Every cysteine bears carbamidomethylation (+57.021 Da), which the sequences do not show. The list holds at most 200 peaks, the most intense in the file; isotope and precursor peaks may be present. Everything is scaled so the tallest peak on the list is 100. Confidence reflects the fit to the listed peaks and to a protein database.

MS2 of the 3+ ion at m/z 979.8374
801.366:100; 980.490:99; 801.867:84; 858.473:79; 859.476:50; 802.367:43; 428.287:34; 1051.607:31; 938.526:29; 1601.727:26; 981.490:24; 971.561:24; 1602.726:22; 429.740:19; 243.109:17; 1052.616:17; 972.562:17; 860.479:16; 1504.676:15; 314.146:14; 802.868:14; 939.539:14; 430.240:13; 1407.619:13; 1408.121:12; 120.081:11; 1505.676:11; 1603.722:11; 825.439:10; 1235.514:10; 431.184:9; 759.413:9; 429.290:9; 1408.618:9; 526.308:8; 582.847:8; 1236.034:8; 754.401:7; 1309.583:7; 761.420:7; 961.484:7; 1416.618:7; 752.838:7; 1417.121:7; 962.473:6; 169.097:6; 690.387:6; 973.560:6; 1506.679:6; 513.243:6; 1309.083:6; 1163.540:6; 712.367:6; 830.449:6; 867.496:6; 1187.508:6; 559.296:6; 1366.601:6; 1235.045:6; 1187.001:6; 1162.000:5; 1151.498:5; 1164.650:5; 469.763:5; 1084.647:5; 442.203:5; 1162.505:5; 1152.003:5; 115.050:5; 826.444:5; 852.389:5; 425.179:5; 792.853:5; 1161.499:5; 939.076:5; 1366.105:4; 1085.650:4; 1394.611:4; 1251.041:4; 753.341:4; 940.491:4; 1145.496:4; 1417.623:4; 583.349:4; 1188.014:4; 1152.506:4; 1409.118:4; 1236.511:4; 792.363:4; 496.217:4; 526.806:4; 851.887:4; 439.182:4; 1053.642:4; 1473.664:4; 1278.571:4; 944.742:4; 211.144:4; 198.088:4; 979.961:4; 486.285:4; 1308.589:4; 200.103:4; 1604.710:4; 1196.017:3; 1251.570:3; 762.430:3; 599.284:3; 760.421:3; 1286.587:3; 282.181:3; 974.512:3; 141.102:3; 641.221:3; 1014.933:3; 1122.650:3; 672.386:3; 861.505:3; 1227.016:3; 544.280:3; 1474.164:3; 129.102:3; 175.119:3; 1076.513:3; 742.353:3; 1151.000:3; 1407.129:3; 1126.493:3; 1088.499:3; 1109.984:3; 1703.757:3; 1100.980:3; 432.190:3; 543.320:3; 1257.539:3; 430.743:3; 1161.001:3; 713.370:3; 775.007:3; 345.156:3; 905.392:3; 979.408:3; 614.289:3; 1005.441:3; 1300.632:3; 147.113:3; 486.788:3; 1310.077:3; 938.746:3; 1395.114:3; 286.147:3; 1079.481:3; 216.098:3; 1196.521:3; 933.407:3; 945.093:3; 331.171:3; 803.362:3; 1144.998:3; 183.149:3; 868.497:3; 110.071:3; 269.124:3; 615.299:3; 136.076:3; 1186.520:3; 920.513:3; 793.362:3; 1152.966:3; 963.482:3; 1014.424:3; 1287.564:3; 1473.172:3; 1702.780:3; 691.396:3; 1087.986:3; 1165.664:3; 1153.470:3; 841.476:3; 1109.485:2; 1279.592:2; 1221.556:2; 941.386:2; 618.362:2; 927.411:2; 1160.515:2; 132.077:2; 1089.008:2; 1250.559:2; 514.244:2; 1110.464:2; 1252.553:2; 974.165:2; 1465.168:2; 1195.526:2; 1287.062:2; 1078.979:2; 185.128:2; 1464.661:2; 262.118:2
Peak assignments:
175.119: y1
183.149: a2
211.144: b2
286.147: y2-NH3
439.182: internal PPED
559.296: y4
672.386: y5
752.838: y13++
753.341: y13++ 13C
754.401: b7
759.413: y6
760.421: y6 13C
792.363: y14-H2O++
792.853: y14-NH3++
801.366: y14++
801.867: y14++ 13C
802.367: y14++ 13C2
802.868: y14++ 13C3
830.449: y7
851.887: y15++
852.389: y15++ 13C
867.496: b8
868.497: b8 13C
920.513: b9-H2O
938.526: b9
961.484: y8
974.165: prec-NH3+++
1051.607: b10
1052.616: b10 13C
1076.513: y9
1163.540: y10
1278.571: y11
1407.619: y12
1408.618: y12 13C
1504.676: y13
1505.676: y13 13C
1506.679: y13 13C2
1601.727: y14
1602.726: y14 13C
1603.722: y14 13C2
1702.780: y15
Peptide call: LPLTEAELALIATPPEDSDMASLQQQR
Match probability: 99%
Runners-up: -
Elemental formula: C126H209N33O45S | Calculated monoisotopic mass: 2936.4801 Da | Backbone bonds with an ion: 18 of 26 | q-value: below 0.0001 | Protein match: Perilipin-3 (Plin3, Q9DBG5)
Probable co-eluting peptide: GGQAQATQGYLEDEHAGAHAEEAFFNTILPAFDPALK (4+, m/z 979.47): b2 115.050, y1 147.113, b3 243.109, b4 314.146, y4 428.287, b5 442.203, b6 513.243, b7 614.289, y6 690.387, b8 742.353, y7 761.420, y8 858.473, y9 971.561, y10 1084.647

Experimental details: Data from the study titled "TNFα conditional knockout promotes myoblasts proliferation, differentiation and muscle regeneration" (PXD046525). The sample derives from Mus musculus. Recorded for this sample: material: primary myoblasts; genotype: floxed control (Tnf flox); time: 2 days differentiation; extract: cytoplasmic protein fraction. Digestion protease: trypsin. Acquisition: HCD on Orbitrap Exploris 480.